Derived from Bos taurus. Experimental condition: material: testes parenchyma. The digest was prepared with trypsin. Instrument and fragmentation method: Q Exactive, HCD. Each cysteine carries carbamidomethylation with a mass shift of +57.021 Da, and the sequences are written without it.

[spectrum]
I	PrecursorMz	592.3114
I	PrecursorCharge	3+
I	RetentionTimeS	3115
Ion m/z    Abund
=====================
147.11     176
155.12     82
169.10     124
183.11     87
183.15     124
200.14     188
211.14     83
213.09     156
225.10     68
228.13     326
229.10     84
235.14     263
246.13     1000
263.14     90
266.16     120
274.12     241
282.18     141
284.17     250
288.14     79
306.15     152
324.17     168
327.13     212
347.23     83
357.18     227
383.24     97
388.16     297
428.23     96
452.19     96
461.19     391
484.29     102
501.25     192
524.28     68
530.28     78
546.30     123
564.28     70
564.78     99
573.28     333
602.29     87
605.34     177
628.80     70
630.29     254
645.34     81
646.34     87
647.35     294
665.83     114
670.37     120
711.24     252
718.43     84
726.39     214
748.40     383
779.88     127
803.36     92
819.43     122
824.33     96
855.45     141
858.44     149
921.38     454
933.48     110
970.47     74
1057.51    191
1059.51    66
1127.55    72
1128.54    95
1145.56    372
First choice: VSHPALLSDGQWHTVK
Posterior probability: 0.99
Modifications: none | Elemental formula: C80H123N23O23 | Bond coverage: 10 of 15 | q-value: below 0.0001 | Species: Bos taurus | Neutral mass: 1773.912 Da | Residues the ladder does not order: V1-S2, P4-L6, G10-Q11, T14-V15
Matched peaks: 147.11 = y1, 169.10 = b2-H2O, 306.15 = b3-H2O, 324.17 = b3, 347.23 = y3, 428.23 = y7^2, 484.29 = y4, 530.28 = y14^3, 605.34 = b6, 670.37 = y5, 718.43 = b7, 726.39 = y13^2, 855.45 = y7, 970.47 = y8, 1057.51 = y9